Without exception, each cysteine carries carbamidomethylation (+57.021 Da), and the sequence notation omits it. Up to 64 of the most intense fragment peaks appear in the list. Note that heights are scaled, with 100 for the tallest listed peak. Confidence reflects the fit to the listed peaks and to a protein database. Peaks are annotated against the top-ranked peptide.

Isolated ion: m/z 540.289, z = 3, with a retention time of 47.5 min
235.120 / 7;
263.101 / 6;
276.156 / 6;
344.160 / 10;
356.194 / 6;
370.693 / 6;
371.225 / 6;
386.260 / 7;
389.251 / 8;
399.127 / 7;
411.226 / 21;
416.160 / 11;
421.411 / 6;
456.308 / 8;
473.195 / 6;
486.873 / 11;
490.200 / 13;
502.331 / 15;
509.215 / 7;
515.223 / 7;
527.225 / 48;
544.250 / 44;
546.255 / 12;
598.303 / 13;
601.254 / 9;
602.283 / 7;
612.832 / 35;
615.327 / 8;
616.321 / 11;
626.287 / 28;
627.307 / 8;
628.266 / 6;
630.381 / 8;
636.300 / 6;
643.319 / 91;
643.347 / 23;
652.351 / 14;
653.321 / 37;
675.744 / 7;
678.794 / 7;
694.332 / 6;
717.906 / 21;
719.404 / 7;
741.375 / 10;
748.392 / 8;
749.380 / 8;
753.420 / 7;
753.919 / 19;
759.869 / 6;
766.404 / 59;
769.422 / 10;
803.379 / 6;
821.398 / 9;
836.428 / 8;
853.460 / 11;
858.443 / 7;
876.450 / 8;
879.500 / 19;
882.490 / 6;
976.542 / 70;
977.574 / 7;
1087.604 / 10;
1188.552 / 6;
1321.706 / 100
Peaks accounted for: 411.23 y3 +YTK; 653.32 y5 +NQ; 766.40 y6 +L; 879.50 y7 +I; 976.54 y8 +P; 544.25 b4; 643.32 b5 +V; 370.69 b6^2 +P; 853.46 b7 +I; 636.30 y5-NH3; 748.39 y6-H2O; 749.38 y6-NH3; 527.23 b4-NH3; 626.29 b5-NH3; 836.43 b7-NH3; 615.33 a5; 356.19 internal-LNQ; 515.22 internal-WDNV
Putative IDs:
  KWDNVPILNQYTK | 0.99
Formula: C75H115N19O21 | Matched intensity: 47% | Bond coverage: 6 of 12 | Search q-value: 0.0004 | Observed mass: 1617.845 Da | Residues whose order the peaks leave open: K1-N4, N9-Q10, Y11-K13

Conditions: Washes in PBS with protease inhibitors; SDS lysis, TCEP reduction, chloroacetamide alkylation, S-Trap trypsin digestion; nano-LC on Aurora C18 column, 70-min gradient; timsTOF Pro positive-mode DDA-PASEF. Sample conditions: extract: PBS wash with protease inhibitors. The peptides result from digestion with trypsin. The experiment used timsTOF Pro as its mass spectrometer.